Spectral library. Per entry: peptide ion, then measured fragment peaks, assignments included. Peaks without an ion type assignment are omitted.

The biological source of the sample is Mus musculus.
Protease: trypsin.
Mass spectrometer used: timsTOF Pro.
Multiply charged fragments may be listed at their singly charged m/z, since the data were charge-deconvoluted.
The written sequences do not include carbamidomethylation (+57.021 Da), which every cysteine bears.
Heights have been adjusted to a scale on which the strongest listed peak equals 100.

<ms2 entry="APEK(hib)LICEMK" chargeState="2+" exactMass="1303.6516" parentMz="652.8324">
<mass>278.152 512.269 567.222 625.355 680.311 738.441 793.395 1007.529 1027.510 1136.571 1215.611 1233.618 1304.657</mass>
<intensity>1 2 3 2 4 2 5 2 2 3 1 8 100</intensity>
<ann>"y2" "b4" "y4" "b5" "y5" "b6" "y6" "y7" "b8" "y8" "y9-H2O" "y9" "p"</ann>
</ms2>
Reliability: 90%